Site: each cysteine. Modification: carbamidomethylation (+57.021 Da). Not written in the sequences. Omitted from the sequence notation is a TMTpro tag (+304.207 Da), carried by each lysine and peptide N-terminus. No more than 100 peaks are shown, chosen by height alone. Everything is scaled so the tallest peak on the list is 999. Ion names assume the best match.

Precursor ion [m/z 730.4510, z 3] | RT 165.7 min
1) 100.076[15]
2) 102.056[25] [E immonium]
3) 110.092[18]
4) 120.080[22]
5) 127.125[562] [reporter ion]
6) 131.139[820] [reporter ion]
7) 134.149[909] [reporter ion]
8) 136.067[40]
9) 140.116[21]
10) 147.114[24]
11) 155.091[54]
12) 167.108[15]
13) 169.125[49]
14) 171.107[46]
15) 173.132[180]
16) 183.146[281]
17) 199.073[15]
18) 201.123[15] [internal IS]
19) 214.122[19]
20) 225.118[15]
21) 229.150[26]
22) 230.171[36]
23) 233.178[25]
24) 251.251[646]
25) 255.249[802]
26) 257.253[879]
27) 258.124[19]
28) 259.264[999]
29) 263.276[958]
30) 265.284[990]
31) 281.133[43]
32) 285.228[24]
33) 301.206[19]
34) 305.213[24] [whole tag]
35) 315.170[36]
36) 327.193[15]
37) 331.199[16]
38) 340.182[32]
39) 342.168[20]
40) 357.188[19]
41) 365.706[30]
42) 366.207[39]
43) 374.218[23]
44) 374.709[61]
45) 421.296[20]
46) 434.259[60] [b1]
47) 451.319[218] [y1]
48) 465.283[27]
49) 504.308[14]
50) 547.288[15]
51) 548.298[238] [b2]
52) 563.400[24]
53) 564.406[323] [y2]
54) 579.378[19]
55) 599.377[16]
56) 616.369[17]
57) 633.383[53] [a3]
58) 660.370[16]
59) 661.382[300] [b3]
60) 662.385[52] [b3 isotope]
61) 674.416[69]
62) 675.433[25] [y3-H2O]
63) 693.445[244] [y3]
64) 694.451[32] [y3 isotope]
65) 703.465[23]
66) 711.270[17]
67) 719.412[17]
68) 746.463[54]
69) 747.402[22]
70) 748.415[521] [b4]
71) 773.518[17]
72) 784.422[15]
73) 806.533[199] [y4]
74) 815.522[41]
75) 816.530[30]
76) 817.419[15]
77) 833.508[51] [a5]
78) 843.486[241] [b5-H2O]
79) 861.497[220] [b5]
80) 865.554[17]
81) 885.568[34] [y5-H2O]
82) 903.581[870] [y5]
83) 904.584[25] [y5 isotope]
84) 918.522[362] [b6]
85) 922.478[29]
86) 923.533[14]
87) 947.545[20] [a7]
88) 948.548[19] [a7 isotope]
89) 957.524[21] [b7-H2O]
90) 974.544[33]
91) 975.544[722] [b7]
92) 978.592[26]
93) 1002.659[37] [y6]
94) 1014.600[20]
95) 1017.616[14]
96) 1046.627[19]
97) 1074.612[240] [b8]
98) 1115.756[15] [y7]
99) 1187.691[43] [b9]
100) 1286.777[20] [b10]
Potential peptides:
1) ENISIGGVLVPLELK: 99%
Chemical formula: C88[13C]14H175N19[15N]4O28
Calculated mass: 2188.3328 Da
Observed mass: 2188.331 Da
Order not shown by the fragments: none

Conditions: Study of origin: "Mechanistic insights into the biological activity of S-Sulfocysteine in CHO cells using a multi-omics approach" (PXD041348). Material from Cricetulus griseus was analysed. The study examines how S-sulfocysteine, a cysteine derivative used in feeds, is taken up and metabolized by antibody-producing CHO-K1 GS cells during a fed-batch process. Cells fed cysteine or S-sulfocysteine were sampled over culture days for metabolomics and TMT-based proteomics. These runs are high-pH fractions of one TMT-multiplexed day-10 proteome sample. Sample details: run type: fraction series; strain: CHO-K1 GS; material: cells; extract: tryptic peptides, high pH reversed-phase fraction; fraction: fraction 3. The peptides come from proteins digested with trypsin. Spectra from timsTOF Pro.